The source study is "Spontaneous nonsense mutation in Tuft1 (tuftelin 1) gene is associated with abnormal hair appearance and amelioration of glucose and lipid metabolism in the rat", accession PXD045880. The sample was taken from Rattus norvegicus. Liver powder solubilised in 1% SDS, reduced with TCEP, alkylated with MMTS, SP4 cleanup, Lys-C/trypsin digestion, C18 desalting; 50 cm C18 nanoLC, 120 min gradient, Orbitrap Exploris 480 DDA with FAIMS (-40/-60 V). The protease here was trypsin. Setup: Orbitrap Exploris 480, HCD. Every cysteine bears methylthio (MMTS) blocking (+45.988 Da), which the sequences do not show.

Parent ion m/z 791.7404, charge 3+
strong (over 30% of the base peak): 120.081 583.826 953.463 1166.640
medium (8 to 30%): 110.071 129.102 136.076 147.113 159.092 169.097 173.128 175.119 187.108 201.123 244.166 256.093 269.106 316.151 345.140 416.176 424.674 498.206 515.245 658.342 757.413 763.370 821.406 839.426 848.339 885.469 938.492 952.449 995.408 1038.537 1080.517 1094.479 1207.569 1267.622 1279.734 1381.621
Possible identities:
#1 HMLGDFM(ox)FVIPALQVAHFQR (confidence 0.90)
Calculated mass: 2372.1922 Da; Intensity explained: 56%; Bonds covered: 9 of 19; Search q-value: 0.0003; Order not fixed by the main ion series: H1-M2, L3-M7, P11-L13, A16-Q19
Ions assigned: imm. H at 110.07, imm. F at 120.08, int PA at 169.10, y1 at 175.12, b2 at 269.11, b7 2+ at 424.67, b8 2+ at 498.21, y10 2+ at 583.83, y5 at 658.34, y6 at 757.41, b7 at 848.34, y7 at 885.47, b8 at 995.41, b9 at 1094.48, y10 at 1166.64, b10 at 1207.57, y11 at 1279.73
Further peaks fit a co-eluting peptide: SLDWQMDMDLLSK/2 at m/z 791.37, with y1 at 147.11, b2 at 201.12, b3 at 316.15, y7 at 821.41, y8 at 952.45, y11 at 1381.62